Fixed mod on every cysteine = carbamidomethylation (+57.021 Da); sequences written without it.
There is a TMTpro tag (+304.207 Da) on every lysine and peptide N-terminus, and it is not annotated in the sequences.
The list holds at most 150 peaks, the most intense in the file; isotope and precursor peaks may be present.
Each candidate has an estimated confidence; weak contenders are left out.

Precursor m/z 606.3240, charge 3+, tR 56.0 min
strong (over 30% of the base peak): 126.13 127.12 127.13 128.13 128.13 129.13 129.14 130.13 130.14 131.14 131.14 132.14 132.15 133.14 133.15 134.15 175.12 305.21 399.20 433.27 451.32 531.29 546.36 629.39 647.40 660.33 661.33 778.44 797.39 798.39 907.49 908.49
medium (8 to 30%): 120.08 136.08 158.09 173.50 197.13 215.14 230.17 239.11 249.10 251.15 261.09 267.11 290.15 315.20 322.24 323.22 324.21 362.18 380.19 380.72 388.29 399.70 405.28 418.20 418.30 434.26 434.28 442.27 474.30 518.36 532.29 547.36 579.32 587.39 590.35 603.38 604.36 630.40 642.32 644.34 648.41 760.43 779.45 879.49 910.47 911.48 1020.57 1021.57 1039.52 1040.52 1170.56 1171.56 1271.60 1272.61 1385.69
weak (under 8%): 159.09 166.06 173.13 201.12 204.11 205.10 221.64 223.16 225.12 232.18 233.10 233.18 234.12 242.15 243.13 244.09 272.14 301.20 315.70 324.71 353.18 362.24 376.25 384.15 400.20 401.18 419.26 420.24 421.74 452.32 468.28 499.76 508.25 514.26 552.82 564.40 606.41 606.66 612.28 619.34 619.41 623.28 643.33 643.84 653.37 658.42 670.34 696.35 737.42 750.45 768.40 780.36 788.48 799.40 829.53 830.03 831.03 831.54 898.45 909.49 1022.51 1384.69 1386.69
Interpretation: QLTMELHELQDR
Certainty: very strong, 99%
Also possible: n/a
Modifications: only the fixed ones
Share of listed intensity explained: 83%
Bond coverage: 11 of 11
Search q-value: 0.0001
Protein: Trafficking kinesin-binding protein 2 (Trak2, Q8R2H7)
Residues: 321-332
Observed mass: 1815.950 Da
Order not fixed by the main ion series: none
Fragment assignments: {"175.12": "y(1)+", "290.15": "y(2)+", "418.20": "y(3)+", "531.29": "y(4)+", "660.33": "y(5)+", "797.39": "y(6)+", "399.20": "y(6)++", "910.47": "y(7)+", "1039.52": "y(8)+", "1170.56": "y(9)+", "1271.60": "y(10)+", "1384.69": "y(11)+", "433.27": "b(1)+", "546.36": "b(2)+", "647.40": "b(3)+", "778.44": "b(4)+", "907.49": "b(5)+", "1020.57": "b(6)+", "579.32": "b(7)++", "643.84": "b(8)++", "158.09": "y(1)-NH3+", "272.14": "y(2)-H2O+", "401.18": "y(3)-NH3+", "514.26": "y(4)-NH3+", "642.32": "y(5)-H2O+", "780.36": "y(6)-NH3+", "629.39": "b(3)-H2O+", "760.43": "b(4)-H2O+", "405.28": "a(1)+", "518.36": "a(2)+", "619.41": "a(3)+", "750.45": "a(4)+", "879.49": "a(5)+", "197.13": "LT-H2O internal", "205.10": "TM-CO internal", "215.14": "LT internal", "223.16": "LH-CO internal", "225.12": "EL-H2O internal", "233.10": "TM internal", "239.11": "HE-CO internal", "242.15": "LQ internal", "243.13": "EL internal", "244.09": "QD internal", "249.10": "HE-H2O internal", "251.15": "LH internal", "261.09": "ME internal", "267.11": "HE internal", "362.18": "ELH-H2O internal", "380.19": "ELH internal", "508.25": "HELQ internal", "305.21": "intact tag", "126.13": "reporter ion", "127.12": "reporter ion", "127.13": "reporter ion", "128.13": "reporter ion", "128.13": "reporter ion", "129.13": "reporter ion", "129.14": "reporter ion", "130.13": "reporter ion", "130.14": "reporter ion", "131.14": "reporter ion", "131.14": "reporter ion", "132.14": "reporter ion", "132.15": "reporter ion", "133.14": "reporter ion", "133.15": "reporter ion", "134.15": "reporter ion", "399.70": "y(6)++ isotope", "400.20": "y(6)++ 2nd isotope", "434.28": "b(1)+ isotope", "532.29": "y(4)+ isotope", "547.36": "b(2)+ isotope", "630.40": "b(3)-H2O+ isotope", "643.33": "y(5)-H2O+ isotope", "644.34": "b(8)++ isotope", "648.41": "b(3)+ isotope", "661.33": "y(5)+ isotope", "779.45": "b(4)+ isotope", "798.39": "y(6)+ isotope", "799.40": "y(6)+ 2nd isotope", "908.49": "b(5)+ isotope", "909.49": "b(5)+ 2nd isotope", "911.48": "y(7)+ isotope", "1021.57": "b(6)+ isotope", "1040.52": "y(8)+ isotope", "1171.56": "y(9)+ isotope", "1272.61": "y(10)+ isotope", "1385.69": "y(11)+ isotope", "1386.69": "y(11)+ 2nd isotope"}

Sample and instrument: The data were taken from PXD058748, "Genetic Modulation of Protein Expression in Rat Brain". The biological source of the sample is Rattus norvegicus. Experimental condition: material: whole brain. The protease here was trypsin. Instrument = Orbitrap Fusion; fragmentation = HCD.